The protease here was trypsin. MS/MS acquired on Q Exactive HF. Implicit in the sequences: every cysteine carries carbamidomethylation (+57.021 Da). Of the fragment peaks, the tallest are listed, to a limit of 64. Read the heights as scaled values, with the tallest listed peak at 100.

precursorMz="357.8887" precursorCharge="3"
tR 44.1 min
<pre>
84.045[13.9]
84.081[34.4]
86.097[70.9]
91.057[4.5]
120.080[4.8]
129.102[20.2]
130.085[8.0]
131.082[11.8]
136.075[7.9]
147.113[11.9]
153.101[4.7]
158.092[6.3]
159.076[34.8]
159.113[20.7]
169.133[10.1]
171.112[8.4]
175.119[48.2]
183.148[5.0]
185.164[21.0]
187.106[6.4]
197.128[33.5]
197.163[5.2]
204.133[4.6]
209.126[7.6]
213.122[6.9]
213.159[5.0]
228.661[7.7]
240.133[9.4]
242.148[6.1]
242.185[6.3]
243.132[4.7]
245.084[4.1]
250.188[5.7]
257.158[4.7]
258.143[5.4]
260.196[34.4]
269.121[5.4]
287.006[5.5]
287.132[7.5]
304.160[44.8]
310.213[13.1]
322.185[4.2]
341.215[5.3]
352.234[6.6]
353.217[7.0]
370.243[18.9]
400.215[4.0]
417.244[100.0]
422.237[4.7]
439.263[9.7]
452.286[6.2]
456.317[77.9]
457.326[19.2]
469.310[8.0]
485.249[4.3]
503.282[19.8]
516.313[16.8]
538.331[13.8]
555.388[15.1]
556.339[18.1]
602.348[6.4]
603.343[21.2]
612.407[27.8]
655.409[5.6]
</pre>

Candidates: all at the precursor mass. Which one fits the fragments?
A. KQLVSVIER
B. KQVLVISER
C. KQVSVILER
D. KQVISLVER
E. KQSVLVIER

Answer: A
Matched b and y ion counts: 11 for A, 5 for B, 6 for C, 7 for D and 8 for E.

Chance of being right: 99%
Annotated peaks: immonium E-H2O at 84.045, immonium K-NH3 at 84.081, immonium L/I at 86.097, b2-H2O++ at 120.080, y1-NH3 at 158.092, int. VS-CO at 159.113, y1 at 175.119, int. LV-CO at 185.164, int. VS at 187.106, y3++ at 209.126, int. LV at 213.159, b2-NH3 at 240.133, int. QL at 242.148, int. IE at 243.132, b2 at 257.158, y2-NH3 at 287.132, y2 at 304.160, int. QLV at 341.215, b3-H2O at 352.234, b3-NH3 at 353.217, b3 at 370.243, y3-NH3 at 400.215, y3 at 417.244, b4-NH3 at 452.286, b4 at 469.310, y4 at 516.313, b5-H2O at 538.331, b5 at 556.339, y5 at 603.343, b6 at 655.409